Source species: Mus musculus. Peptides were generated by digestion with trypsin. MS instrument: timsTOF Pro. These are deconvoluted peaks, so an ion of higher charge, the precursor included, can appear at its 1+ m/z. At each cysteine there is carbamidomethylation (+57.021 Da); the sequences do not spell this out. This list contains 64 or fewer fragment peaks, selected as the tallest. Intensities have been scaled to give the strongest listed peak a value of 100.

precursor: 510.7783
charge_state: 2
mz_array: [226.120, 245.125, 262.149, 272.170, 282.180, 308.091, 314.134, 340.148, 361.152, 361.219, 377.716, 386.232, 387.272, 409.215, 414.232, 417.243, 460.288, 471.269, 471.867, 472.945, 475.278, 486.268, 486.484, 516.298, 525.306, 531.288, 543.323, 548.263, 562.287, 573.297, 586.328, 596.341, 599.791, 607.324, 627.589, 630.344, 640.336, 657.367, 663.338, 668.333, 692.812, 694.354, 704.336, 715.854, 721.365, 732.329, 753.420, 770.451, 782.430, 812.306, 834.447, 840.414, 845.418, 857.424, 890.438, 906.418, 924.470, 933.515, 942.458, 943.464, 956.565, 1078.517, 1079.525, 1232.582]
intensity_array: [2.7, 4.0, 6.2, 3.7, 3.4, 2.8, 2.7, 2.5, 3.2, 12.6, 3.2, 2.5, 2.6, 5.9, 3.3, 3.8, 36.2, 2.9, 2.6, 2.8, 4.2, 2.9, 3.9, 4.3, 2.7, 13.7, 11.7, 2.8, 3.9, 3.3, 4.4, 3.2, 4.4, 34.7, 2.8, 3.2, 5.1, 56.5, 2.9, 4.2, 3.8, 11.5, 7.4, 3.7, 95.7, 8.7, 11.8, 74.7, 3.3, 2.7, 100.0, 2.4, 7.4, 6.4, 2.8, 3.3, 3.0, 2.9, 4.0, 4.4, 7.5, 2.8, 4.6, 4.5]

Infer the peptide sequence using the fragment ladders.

For precursor m/z 510.7783 and charge 2+: neutral mass 1019.542 Da.

Stepping through the y ions from the C-terminus, beginning from water plus a proton (19.018):
y2 262.149: +243.131 = possibly D + K, or R + S
y3 361.219: +99.070 = V
y4 460.288: +99.069 = V
y5 607.324: +147.036 = M(+15.99)
y6 721.365: +114.041 = N
y7 834.447: +113.082 = L/I
y8 933.515: +99.068 = V
Last y ion to MH+: 87.03 = S

What the steps support is SVLNM[Oxidation]VV<gap 243.131>; they leave the rest open. L = Leu or Ile.

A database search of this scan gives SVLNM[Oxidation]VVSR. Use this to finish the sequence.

243.131 = SR (calculated 243.133)
Peptide mass: 1019.543 Da (calculated).

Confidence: 0.99
Ion assignments:
ion	m/z
y(2)	262.149
y(3)	361.219
y(4)	460.288
y(5)	607.324
y(6)	721.365
y(7)	834.447
y(8)	933.515
b(4)	414.232
y(2)-NH3	245.125
y(5)-CH4SO	543.323
y(6)-CH4SO	657.367
y(6)-NH3	704.336
y(7)-CH4SO	770.451
y(7)-NH3++	409.215
b(3)-H2O	282.180
b(6)-CH4SO	596.341
int. NM[Oxidation]V	361.152